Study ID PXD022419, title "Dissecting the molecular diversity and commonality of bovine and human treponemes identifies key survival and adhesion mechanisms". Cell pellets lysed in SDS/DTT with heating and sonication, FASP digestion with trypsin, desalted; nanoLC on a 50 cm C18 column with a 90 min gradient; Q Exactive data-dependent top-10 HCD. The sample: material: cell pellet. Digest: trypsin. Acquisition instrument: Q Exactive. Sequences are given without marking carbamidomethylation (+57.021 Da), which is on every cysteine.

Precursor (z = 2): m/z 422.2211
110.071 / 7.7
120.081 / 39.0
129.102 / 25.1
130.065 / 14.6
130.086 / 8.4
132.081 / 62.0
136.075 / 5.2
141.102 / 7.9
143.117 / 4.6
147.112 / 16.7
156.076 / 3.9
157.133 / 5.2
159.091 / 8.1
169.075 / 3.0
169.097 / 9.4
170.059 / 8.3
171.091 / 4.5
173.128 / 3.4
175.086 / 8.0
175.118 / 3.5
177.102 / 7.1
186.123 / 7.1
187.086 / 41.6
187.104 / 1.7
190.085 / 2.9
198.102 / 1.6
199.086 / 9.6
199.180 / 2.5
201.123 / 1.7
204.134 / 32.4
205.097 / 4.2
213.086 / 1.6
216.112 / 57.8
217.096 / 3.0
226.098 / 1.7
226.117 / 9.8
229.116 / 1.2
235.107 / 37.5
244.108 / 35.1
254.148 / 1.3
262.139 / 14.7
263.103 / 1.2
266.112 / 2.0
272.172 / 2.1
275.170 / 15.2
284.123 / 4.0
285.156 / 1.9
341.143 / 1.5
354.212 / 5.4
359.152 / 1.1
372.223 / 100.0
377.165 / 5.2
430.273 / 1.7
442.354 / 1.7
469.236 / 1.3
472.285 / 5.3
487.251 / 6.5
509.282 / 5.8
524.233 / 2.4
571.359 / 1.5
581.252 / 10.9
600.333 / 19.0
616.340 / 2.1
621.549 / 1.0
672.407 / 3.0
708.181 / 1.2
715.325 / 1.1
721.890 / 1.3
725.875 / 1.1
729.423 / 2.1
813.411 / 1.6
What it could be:
1. GWLDPAGK	0.99
Formula: C39H58N10O11
Calculated monoisotopic mass: 842.4287 Da
Precursor error: -1.2 ppm
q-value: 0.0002
Observed mass: 842.428 Da
Peak annotations: 147.112 -> y1+ +K | 204.134 -> y2+ +G | 275.170 -> y3+ +A | 372.223 -> y4+ +P | 487.251 -> y5+ +D | 600.333 -> y6+ +L | 244.108 -> b2+ +GW | 129.102 -> y1-H2O+ | 130.086 -> y1-NH3+ | 186.123 -> y2-H2O+ | 187.104 -> y2-NH3+ | 354.212 -> y4-H2O+ | 469.236 -> y5-H2O+ | 226.098 -> b2-H2O+ | 216.112 -> a2+ | 141.102 -> internal PA-CO | 169.097 -> internal PA | 201.123 -> internal LD-CO | 213.086 -> internal DP | 226.117 -> internal PAG | 229.116 -> internal LD | 284.123 -> internal DPA | 341.143 -> internal DPAG | 159.091 -> Imm-W